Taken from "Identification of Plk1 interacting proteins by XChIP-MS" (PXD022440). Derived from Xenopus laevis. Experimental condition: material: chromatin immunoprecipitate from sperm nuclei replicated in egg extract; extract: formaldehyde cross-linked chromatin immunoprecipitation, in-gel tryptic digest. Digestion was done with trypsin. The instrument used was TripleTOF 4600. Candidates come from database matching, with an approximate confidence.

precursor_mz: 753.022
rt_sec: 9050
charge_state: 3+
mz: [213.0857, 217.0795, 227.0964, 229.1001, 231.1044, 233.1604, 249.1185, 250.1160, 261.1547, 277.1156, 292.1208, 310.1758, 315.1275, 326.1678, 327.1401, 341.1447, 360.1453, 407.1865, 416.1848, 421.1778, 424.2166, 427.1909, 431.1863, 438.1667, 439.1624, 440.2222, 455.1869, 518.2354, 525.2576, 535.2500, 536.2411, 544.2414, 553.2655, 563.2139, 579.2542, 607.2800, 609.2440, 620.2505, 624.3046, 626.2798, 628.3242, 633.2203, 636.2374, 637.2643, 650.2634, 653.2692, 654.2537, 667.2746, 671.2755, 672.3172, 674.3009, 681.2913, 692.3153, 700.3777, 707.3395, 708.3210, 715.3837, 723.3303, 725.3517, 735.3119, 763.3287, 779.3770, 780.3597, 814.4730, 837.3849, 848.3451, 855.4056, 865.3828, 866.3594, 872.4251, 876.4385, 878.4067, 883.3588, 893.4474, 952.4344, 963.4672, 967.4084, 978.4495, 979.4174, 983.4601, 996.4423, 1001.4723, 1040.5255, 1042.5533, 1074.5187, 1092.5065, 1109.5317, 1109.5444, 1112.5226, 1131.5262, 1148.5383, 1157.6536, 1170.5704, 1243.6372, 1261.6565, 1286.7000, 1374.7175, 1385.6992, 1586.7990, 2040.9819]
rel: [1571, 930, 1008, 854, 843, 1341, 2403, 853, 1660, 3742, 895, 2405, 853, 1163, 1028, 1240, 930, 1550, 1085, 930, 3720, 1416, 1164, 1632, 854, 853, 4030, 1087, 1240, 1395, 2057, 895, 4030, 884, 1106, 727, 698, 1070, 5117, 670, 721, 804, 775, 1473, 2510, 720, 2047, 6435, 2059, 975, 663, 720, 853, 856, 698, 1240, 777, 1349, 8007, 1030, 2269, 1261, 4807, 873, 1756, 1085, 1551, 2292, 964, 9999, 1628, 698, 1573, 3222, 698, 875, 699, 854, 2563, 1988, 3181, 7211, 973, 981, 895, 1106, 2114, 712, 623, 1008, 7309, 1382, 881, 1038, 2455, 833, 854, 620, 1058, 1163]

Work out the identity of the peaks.
y2 (310.1758) | y3 (424.2166) | y4 (553.2655) | y5 (624.3046) | y6 (725.3517) | y7 (872.4251) | y8 (1001.4723) | y9 (1148.5383) | y11 (1374.7175) | y13 (1586.7990) | y17 (2040.9819) | b2 (217.0795) | b6 (671.2755) | b8 (883.3588) | b9 (996.4423) | b10 (1109.5317) | y3-17 (407.1865) | y4-18 (535.2500) | y4-17 (536.2411) | y5-17 (607.2800) | y6-18 (707.3395) | y6-17 (708.3210) | y7-17 (855.4056) | y8-18 (983.4601) | y9-17 (1131.5262) | y10-18 (1243.6372) | y16-18^2 (963.4672) | b6-18 (653.2692) | b6-17 (654.2537) | b9-17 (979.4174) | b10-17 (1092.5065) | internal-TAEN (416.1848) | internal-NPDI (440.2222) | internal-PENNPD (667.2746)

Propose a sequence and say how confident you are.
DTPENNPDILFEFTAENYK
Conf.: firm

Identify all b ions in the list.
b2, b6, b8, b9 and b10.